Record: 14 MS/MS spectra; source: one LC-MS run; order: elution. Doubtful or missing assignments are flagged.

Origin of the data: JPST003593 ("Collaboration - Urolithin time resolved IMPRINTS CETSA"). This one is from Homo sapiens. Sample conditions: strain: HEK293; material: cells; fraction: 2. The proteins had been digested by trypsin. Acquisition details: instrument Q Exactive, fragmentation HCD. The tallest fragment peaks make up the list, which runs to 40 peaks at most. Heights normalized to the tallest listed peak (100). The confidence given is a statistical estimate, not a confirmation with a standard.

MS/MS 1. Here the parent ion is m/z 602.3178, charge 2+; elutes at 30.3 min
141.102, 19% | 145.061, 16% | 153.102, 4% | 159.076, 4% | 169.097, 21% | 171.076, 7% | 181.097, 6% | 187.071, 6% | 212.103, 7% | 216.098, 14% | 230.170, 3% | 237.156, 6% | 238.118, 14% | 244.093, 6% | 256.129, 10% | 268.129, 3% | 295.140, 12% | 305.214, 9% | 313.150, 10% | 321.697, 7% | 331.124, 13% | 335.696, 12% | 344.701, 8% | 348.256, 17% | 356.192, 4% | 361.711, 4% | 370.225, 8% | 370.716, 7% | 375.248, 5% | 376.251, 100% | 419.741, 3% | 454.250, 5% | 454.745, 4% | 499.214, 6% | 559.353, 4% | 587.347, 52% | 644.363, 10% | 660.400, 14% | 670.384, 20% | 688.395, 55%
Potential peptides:
  (tmtpro)-APNTPASGAN 50%
Measured neutral mass: 1202.621 Da
Annotated peaks:
ion	m/z
int(PA-CO)	141.102
int(SG)	145.061
int(AS)	159.076
int(PA)	169.097
y_2-NH3	187.071
int(PN)	212.103
int(NT)	216.098
int(PAS-H2O)	238.118
y_3-NH3	244.093
int(PAS)	256.129
int(PNT-H2O)	295.140
intact tag	305.214
int(PNT)	313.150
y_4-NH3	331.124
a_1	348.256
b_1	376.251
y_6-NH3	499.214
a_3	559.353
b_3	587.347
a_4	660.400
b_4-H2O	670.384
b_4	688.395

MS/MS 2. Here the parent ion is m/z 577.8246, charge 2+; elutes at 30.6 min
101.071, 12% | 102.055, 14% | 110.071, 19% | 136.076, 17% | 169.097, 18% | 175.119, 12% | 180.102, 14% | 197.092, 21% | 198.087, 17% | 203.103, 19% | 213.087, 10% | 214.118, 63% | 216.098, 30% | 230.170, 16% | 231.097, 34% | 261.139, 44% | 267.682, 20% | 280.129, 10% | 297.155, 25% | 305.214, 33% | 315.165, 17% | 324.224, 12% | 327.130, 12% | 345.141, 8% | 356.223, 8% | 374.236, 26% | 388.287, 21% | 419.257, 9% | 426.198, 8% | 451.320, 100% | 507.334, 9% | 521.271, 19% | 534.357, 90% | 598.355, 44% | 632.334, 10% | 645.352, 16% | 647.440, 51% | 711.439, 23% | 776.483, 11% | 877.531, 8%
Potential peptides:
  VNTELM(ox)K(tmtpro) 99%
Error: +0.8 ppm | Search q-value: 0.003 | Measured neutral mass: 1153.635 Da
Annotated peaks:
ion	m/z
Imm-E	102.055
b_2-NH3	197.092
b_2	214.118
b_3-H2O	297.155
intact tag	305.214
b_3	315.165
int(NTE-H2O)	327.130
int(NTE)	345.141
b_4-H2O	426.198
y_1	451.320
y_2-CH4SO	534.357
y_2	598.355
y_3-CH4SO	647.440
y_3	711.439
y_4-CH4SO	776.483
y_5-CH4SO	877.531

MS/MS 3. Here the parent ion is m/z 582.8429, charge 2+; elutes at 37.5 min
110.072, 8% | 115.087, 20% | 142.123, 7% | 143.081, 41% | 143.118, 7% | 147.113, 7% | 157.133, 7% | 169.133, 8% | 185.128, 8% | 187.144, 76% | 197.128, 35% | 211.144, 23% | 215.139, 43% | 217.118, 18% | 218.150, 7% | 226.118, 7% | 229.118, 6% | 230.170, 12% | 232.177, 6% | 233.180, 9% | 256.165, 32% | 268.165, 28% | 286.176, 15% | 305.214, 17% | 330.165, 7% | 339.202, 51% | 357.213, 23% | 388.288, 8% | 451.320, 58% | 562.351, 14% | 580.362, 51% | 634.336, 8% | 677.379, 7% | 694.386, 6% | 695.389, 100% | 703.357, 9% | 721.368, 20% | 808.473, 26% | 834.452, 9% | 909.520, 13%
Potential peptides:
  AALTIDEK(tmtpro) 99%
Error: -0.9 ppm | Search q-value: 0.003 | Measured neutral mass: 1163.671 Da
Annotated peaks:
ion	m/z
a_2	115.087
b_2	143.081
int(AL-CO)	157.133
int(AL)	185.128
int(LT-CO)	187.144
int(LT-H2O)	197.128
int(LT)	215.139
int(ID)	229.118
b_3	256.165
int(ALT-H2O)	268.165
int(ALT)	286.176
intact tag	305.214
int(TID)	330.165
b_4-H2O	339.202
b_4	357.213
y_1	451.320
y_2-H2O	562.351
y_2	580.362
y_3-H2O	677.379
y_3	695.389
y_4	808.473
y_5	909.520

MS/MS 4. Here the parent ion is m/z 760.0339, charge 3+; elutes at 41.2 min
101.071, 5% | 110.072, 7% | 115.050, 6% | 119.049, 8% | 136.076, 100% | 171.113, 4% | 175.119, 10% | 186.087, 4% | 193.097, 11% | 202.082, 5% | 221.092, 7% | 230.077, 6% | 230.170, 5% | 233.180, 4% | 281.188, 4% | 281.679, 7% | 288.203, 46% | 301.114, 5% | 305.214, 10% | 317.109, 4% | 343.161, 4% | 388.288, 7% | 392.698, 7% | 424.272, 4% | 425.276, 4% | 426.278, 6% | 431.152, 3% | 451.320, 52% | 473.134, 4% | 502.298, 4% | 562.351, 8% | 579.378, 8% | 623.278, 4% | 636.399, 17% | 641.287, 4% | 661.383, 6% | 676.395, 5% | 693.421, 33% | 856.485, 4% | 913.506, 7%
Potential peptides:
  IGGDAGTSLNSNDYGYGGQK(tmtpro) 90%
Error: -1.6 ppm | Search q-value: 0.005 | Measured neutral mass: 2277.080 Da
Annotated peaks:
ion	m/z
Imm-Q	101.071
int(GG)	115.050
Imm-Y	136.076
b_2	171.113
int(GQ)	186.087
int(YG-CO)	193.097
int(NS)	202.082
int(YG)	221.092
int(ND)	230.077
y_2-NH3^2	281.679
int(GGDA)	301.114
intact tag	305.214
int(SND)	317.109
b_4	343.161
int(NSND)	431.152
y_1	451.320
y_2-NH3	562.351
y_2	579.378
y_3	636.399
b_8-H2O	641.287
y_4-NH3	676.395
y_4	693.421
y_5	856.485
y_6	913.506

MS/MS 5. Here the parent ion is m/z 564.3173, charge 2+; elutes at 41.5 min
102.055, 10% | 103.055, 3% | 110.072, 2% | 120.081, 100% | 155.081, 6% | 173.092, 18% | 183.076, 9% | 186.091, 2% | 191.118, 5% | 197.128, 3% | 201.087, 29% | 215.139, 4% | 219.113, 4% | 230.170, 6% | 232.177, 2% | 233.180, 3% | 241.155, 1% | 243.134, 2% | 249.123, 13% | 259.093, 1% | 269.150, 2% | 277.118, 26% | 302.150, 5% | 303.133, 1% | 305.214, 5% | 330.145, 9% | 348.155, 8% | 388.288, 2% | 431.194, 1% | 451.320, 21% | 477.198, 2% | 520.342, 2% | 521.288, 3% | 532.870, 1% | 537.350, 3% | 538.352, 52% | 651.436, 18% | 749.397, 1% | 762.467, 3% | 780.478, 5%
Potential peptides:
  EAFEISK(tmtpro) 99%
Error: +0.5 ppm | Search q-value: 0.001 | Measured neutral mass: 1126.620 Da
Annotated peaks:
ion	m/z
a_1	102.055
Imm-F	120.081
a_2	173.092
b_2-H2O	183.076
int(AF-CO)	191.118
b_2	201.087
int(EI-CO)	215.139
int(AF)	219.113
int(EI)	243.134
int(FE-CO)	249.123
int(FE)	277.118
intact tag	305.214
b_3-H2O	330.145
b_3	348.155
y_1	451.320
b_4	477.198
y_2-H2O	520.342
y_2	538.352
y_3	651.436
y_4-H2O	762.467
y_4	780.478

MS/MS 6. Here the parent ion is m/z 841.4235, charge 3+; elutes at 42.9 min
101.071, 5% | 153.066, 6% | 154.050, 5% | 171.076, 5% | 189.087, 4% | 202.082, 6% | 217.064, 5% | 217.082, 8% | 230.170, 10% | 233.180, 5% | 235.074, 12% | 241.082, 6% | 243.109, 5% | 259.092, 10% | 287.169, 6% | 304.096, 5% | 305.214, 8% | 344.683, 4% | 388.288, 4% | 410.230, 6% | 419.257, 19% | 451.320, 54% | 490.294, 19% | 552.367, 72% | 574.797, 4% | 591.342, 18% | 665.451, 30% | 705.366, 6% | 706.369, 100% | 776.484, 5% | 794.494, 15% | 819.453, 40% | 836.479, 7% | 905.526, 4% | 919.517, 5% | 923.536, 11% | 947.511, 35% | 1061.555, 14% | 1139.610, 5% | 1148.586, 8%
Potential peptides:
  (tmtpro)-NATDLQNSSM(ox)SEEELTK(tmtpro) picked at isotope +1 99%
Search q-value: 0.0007 | Measured neutral mass: 2521.249 Da (M+1 peak)
Annotated peaks:
ion	m/z
Imm-Q	101.071
int(TD-CO)	189.087
int(NS)	202.082
int(SM(ox)-H2O)	217.064
int(TD)	217.082
int(SM(ox))	235.074
int(EE-H2O)	241.082
int(QN)	243.109
int(EE)	259.092
intact tag	305.214
b_1	419.257
y_1	451.320
b_2	490.294
y_2	552.367
b_3	591.342
y_3	665.451
b_4	706.369
y_4-H2O	776.484
y_4	794.494
b_5	819.453
y_5-H2O	905.526
a_6	919.517
y_5	923.536
b_6	947.511
b_7	1061.555
y_7	1139.610
b_8	1148.586

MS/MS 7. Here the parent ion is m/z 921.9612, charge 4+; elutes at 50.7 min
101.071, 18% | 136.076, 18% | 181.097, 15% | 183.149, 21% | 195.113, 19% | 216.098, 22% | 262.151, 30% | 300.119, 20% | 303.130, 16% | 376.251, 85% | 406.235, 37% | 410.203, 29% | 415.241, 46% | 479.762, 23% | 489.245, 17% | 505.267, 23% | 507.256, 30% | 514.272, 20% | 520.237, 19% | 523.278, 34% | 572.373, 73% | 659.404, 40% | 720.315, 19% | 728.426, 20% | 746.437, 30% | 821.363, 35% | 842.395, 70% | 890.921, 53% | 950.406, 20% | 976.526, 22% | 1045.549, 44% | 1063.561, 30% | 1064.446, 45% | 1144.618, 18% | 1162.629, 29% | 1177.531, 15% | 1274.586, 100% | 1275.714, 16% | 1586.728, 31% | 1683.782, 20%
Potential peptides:
  (tmtpro)-APVSSTESVIQSNTPTPPPSQPLNETAEEESR picked at isotope +1 98%
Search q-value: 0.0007 | Measured neutral mass: 3683.816 Da (M+1 peak)
Annotated peaks:
ion	m/z
Imm-Q	101.071
int(PP)	195.113
int(QS)	216.098
y_2	262.151
int(SNT)	303.130
b_1	376.251
int(PPSQ)	410.203
int(PPPSQ)	507.256
y_4	520.237
b_3	572.373
b_4	659.404
y_6	720.315
b_5-H2O	728.426
b_5	746.437
y_7	821.363
y_15^2	842.395
y_16^2	890.921
y_8	950.406
b_7	976.526
b_8-H2O	1045.549
b_8	1063.561
y_9	1064.446
b_9-H2O	1144.618
b_9	1162.629
y_10	1177.531
y_11	1274.586
b_10	1275.714
y_14	1586.728
y_15	1683.782

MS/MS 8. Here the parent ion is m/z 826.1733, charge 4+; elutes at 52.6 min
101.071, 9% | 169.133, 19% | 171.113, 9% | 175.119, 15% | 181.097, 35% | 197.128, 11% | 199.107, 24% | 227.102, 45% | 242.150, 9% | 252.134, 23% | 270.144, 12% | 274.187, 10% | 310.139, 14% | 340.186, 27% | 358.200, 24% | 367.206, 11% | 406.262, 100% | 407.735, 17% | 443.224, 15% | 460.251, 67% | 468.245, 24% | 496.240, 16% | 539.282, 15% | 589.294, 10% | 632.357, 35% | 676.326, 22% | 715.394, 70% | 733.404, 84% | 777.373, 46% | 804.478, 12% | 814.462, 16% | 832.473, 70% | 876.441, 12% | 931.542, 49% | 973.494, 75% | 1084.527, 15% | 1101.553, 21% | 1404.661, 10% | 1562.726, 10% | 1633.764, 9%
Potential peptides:
  (tmtpro)-TPETVVPTAPELQASASTDQPVTSEPTSR picked at isotope +1 98%
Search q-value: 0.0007 | Measured neutral mass: 3300.664 Da (M+1 peak)
Annotated peaks:
ion	m/z
Imm-Q	101.071
int(VP-CO)	169.133
int(PT-CO)	171.113
y_1	175.119
int(PT-H2O)	181.097
int(VP)	197.128
int(PT)	199.107
int(PE)	227.102
int(LQ)	242.150
int(PTA-H2O)	252.134
int(PTA)	270.144
int(PEL)	340.186
b_1	406.262
y_4-NH3	443.224
y_4	460.251
int(PELQ)	468.245
int(PTAPE)	496.240
int(PELQA)	539.282
y_5	589.294
b_3	632.357
y_6	676.326
b_4-H2O	715.394
b_4	733.404
y_7	777.373
a_5	804.478
b_5-H2O	814.462
b_5	832.473
y_8	876.441
b_6	931.542
y_9	973.494
y_10-NH3	1084.527
y_10	1101.553
y_13	1404.661
y_15	1562.726
y_16	1633.764

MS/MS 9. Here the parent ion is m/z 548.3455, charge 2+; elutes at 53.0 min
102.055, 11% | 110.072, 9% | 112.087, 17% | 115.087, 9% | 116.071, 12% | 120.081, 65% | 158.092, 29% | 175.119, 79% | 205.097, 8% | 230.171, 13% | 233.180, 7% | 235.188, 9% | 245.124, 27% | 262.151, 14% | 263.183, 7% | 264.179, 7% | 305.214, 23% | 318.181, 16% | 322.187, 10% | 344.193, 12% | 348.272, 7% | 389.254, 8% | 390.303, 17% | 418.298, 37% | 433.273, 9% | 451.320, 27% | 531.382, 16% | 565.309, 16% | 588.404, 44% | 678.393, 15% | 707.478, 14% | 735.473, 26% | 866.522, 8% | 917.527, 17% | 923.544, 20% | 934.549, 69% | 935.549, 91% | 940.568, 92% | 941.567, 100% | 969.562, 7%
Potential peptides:
  (tmtpro)-LIGFVSR 99%
Error: -0.8 ppm | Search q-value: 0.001 | Measured neutral mass: 1094.676 Da | Peptide ends: one end was not made by the enzyme
Annotated peaks:
ion	m/z
Imm-R-NH3	112.087
Imm-F	120.081
y_1-NH3	158.092
y_1	175.119
y_2-NH3	245.124
y_2	262.151
intact tag	305.214
int(IGF)	318.181
y_3-NH3	344.193
a_1	390.303
b_1	418.298
b_2	531.382
y_5	565.309
b_3	588.404
y_6	678.393
a_4	707.478
b_4	735.473

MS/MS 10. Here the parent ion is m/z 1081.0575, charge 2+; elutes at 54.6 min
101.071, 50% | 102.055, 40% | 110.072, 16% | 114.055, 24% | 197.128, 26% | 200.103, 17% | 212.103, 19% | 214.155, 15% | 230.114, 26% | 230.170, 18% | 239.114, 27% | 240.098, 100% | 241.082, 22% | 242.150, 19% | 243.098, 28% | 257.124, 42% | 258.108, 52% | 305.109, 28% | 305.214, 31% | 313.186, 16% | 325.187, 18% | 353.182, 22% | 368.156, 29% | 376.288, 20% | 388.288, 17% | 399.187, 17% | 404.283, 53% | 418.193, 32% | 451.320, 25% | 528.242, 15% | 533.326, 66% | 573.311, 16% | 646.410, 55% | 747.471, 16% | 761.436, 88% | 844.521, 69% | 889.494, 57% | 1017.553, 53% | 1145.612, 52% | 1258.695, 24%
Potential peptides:
  (tmtpro)-VEIDQQQLTQQQLNGN(deam) 50%
  (tmtpro)-VEIDQQQLTQQQLN(deam)GN 35%
Measured neutral mass: 2160.100 Da
Annotated peaks (top candidate):
ion	m/z
Imm-Q	101.071
Imm-E	102.055
y_3	305.109
intact tag	305.214
a_1	376.288
b_1	404.283
y_4	418.193
b_2	533.326
b_3	646.410
b_4	761.436
b_5	889.494
b_6	1017.553
b_7	1145.612
b_8	1258.695

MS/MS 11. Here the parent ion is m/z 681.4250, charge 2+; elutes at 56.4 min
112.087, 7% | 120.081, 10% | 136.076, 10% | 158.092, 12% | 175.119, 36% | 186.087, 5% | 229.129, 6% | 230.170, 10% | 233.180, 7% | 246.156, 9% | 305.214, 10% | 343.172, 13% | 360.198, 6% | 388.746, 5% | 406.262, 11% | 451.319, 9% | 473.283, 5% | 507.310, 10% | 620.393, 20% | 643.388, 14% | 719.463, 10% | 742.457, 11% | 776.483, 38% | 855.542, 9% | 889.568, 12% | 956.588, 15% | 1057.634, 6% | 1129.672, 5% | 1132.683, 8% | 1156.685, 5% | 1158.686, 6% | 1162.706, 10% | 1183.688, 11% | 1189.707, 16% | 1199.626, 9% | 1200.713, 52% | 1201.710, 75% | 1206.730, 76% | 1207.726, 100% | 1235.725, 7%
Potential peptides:
  (tmtpro)-TTLVGLLNAR 99%
Error: -0.6 ppm | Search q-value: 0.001 | Measured neutral mass: 1360.835 Da | Peptide ends: one end was not made by the enzyme
Annotated peaks:
ion	m/z
Imm-R-NH3	112.087
y_1-NH3	158.092
y_1	175.119
y_2-NH3	229.129
y_2	246.156
intact tag	305.214
y_3-NH3	343.172
y_3	360.198
b_1	406.262
y_4	473.283
b_2	507.310
b_3	620.393
y_6	643.388
b_4	719.463
y_7	742.457
b_5	776.483
y_8	855.542
b_6	889.568
y_9	956.588

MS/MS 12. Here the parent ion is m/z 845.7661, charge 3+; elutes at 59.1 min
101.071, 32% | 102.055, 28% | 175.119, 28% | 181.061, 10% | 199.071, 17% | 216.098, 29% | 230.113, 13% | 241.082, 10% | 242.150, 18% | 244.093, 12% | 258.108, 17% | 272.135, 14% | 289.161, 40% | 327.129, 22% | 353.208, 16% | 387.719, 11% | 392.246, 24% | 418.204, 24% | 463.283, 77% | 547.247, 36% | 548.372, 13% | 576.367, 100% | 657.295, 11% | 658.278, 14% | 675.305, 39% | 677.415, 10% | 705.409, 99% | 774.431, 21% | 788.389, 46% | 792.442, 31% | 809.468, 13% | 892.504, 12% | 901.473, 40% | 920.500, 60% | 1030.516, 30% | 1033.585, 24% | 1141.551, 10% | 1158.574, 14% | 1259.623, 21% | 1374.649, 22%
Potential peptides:
  (tmtpro)-SALESQLQDTQELLQEENR 99%
Error: -0.8 ppm | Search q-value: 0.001 | Measured neutral mass: 2534.276 Da | Peptide ends: one end was not made by the enzyme
Annotated peaks:
ion	m/z
Imm-Q	101.071
Imm-E	102.055
y_1	175.119
int(SQ)	216.098
int(TQ)	230.113
int(QL)	242.150
int(QD)	244.093
int(QE)	258.108
y_2-NH3	272.135
y_2	289.161
b_1	392.246
y_3	418.204
b_2	463.283
y_4	547.247
a_3	548.372
b_3	576.367
y_5-H2O	657.295
y_5-NH3	658.278
y_5	675.305
a_4	677.415
b_4	705.409
b_5-H2O	774.431
y_6	788.389
b_5	792.442
a_6	892.504
y_7	901.473
b_6	920.500
y_8	1030.516
b_7	1033.585
y_9-NH3	1141.551
y_9	1158.574
y_10	1259.623
y_11	1374.649

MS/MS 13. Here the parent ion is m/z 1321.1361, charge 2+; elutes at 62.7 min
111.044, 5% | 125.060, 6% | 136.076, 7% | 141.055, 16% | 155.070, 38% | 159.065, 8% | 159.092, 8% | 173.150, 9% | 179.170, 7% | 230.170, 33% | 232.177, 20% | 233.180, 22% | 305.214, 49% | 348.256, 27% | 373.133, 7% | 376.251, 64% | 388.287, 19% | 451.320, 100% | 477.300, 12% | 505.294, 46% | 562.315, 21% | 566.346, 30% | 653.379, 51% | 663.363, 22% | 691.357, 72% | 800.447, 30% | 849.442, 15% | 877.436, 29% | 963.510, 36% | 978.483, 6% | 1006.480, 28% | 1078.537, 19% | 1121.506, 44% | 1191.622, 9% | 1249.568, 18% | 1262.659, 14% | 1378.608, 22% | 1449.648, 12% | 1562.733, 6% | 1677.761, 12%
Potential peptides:
  (tmtpro)-AEGEWEDQEALDYFSDK(tmtpro) picked at isotope +1 99%
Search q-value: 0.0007 | Measured neutral mass: 2640.258 Da (M+1 peak)
Annotated peaks:
ion	m/z
Imm-Y	136.076
Imm-W	159.092
intact tag	305.214
a_1	348.256
int(EDQ)	373.133
b_1	376.251
y_1	451.320
a_2	477.300
b_2	505.294
b_3	562.315
y_2	566.346
y_3	653.379
a_4	663.363
b_4	691.357
y_4	800.447
a_5	849.442
b_5	877.436
y_5	963.510
a_6	978.483
b_6	1006.480
y_6	1078.537
b_7	1121.506
y_7	1191.622
b_8	1249.568
y_8	1262.659
b_9	1378.608
b_10	1449.648
b_11	1562.733
b_12	1677.761

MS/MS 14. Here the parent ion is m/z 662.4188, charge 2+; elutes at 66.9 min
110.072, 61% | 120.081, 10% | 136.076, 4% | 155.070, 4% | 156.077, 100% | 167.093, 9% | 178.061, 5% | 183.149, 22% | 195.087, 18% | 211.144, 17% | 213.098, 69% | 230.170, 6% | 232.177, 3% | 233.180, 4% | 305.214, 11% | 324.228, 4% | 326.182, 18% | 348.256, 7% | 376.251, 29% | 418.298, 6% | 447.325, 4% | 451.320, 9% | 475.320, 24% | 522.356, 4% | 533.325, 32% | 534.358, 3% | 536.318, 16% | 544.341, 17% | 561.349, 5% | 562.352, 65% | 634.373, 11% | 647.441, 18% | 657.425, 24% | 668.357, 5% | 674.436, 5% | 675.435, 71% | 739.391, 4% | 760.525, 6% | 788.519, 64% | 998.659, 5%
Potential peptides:
  (tmtpro)-AVSILPLLGH 99%
Error: -1.2 ppm | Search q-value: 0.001 | Measured neutral mass: 1322.823 Da | Peptide ends: one end was not made by the enzyme
Annotated peaks:
ion	m/z
Imm-H	110.072
y_1	156.077
int(LP-CO)	183.149
y_2-H2O	195.087
int(LP)	211.144
y_2	213.098
intact tag	305.214
int(ILP)	324.228
y_3	326.182
a_1	348.256
b_1	376.251
a_2	447.325
b_2	475.320
a_3	534.358
y_5	536.318
b_3-H2O	544.341
b_3	562.352
a_4	647.441
b_4-H2O	657.425
b_4	675.435
a_5	760.525
b_5	788.519
b_7	998.659